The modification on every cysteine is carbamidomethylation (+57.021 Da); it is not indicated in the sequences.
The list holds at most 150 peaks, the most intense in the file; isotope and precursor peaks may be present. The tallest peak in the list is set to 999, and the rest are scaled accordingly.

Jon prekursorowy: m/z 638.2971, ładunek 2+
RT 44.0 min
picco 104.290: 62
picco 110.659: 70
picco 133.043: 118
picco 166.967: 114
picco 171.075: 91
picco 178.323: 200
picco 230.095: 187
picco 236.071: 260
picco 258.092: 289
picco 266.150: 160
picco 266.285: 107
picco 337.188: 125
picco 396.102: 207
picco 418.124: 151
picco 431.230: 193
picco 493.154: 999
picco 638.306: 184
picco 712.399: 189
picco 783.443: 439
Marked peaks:
imm. C(cam) 133.043
internal PC-CO 230.095
y2 236.071
internal PC 258.092
b4-H2O 337.188
y3 396.102
internal PCC 418.124
internal PSVF 431.230
y4 493.154
b7 712.399
b8 783.443
Peptide matches:
1) APSVFPLAPCCG (confidence 90%)
Calculated monoisotopic mass: 1274.5788 Da | Precursor mass error: +0.7 ppm | Bond coverage: 4 of 11 | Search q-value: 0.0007 | Order not fixed by the main ion series: A1-L7, C11-G12

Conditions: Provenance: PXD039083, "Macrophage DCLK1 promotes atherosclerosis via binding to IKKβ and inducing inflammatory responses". The material is from Homo sapiens. Proteolysis was carried out with trypsin. The mass spectrometer used was Q Exactive Plus, with HCD as the fragmentation method.